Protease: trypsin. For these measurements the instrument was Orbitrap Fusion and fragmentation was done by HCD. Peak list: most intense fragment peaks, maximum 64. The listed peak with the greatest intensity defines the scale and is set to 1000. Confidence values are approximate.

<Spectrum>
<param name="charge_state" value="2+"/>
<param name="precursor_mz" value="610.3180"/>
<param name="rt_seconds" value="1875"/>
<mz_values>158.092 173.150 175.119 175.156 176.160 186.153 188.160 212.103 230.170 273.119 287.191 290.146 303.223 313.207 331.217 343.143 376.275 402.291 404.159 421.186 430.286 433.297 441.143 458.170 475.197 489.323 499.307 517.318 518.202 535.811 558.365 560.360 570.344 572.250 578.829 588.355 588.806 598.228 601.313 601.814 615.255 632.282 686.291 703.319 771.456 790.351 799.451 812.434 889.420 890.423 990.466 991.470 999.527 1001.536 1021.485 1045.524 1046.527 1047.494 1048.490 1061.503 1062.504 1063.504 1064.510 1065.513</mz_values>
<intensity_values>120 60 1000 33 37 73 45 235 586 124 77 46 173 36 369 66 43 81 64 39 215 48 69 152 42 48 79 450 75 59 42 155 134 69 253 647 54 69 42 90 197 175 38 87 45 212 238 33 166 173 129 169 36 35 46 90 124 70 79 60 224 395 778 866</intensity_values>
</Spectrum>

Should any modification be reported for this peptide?
Yes, the peptide bears a TMT 6/10/11-plex tag on the N-terminus.

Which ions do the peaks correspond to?
175.119  y1 +R
290.146  y2 +D
421.186  y3 +M
632.282  y5 +PN
703.319  y6 +A
790.351  y7 +S
889.420  y8 +V
331.217  b1 +(+229.16)-T
430.286  b2 +V
517.318  b3 +S
588.355  b4 +A
799.451  b6 +PN
1045.524  b8 +MD
158.092  y1-NH3
273.119  y2-NH3
404.159  y3-NH3
518.202  y4-NH3
615.255  y5-NH3
686.291  y6-NH3
499.307  b3-H2O
570.344  b4-H2O
303.223  a1
402.291  a2
489.323  a3
560.360  a4
771.456  a6
601.313  p-H2O²⁺
212.103  int PN
343.143  int PNM
458.170  int PNMD
230.170  intact tag
890.423  y8+i

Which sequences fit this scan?
(+229.16)-TVSAPNMDR
Confidence in the match: near certain

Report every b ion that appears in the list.
b1, b2, b3, b4, b6 and b8.

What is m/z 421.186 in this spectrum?
The annotation at m/z 421.186 is y3, which stands for the last 3 residues (MDR), charge 1+.

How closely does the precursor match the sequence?
The calculated m/z is 610.3188, so the error is -1.2 ppm.

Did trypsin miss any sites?
There are none.